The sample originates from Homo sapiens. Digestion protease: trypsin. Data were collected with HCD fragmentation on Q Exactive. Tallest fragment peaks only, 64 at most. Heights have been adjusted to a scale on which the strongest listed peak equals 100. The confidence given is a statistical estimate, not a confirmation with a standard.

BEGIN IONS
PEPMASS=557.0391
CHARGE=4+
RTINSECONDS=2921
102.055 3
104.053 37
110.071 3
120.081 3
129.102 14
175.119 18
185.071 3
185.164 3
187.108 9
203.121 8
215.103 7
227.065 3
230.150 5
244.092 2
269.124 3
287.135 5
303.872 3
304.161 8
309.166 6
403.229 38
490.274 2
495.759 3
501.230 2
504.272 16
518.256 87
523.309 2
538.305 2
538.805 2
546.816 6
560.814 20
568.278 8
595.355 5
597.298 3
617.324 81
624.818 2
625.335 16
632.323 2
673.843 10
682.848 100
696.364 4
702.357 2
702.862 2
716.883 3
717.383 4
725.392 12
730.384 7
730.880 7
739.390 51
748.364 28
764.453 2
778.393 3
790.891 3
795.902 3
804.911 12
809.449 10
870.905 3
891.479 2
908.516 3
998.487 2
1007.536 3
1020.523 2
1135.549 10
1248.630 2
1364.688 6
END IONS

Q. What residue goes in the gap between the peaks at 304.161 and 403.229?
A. For a gap of 99.068, the match is valine (V), with residue mass 99.068.

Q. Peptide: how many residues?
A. 18 residues in total.

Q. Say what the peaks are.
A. imm(E) = 102.055, imm(M) = 104.053, imm(H) = 110.071, y1 = 175.119, VD-CO internal = 187.108, VD internal = 215.103, b2 = 230.150, NE internal = 244.092, y2-NH3 = 287.135, y2 = 304.161, y5(2+) = 309.166, y3 = 403.229, b8-NH3(2+) = 495.759, y4-NH3 = 501.230, b8(2+) = 504.272, y4 = 518.256, b4 = 523.309, b9(2+) = 560.814, y5 = 617.324, b10(2+) = 625.335, b11-H2O(2+) = 673.843, b11(2+) = 682.848, b12-H2O(2+) = 730.384, b12-NH3(2+) = 730.880, b12(2+) = 739.390, y6 = 748.364, b6 = 764.453, b13-H2O(2+) = 795.902, b13(2+) = 804.911, b8 = 1007.536, b11 = 1364.688

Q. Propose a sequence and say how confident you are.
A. TKHRLQNEIEDLMVDVER
Reliability: near certain, 99%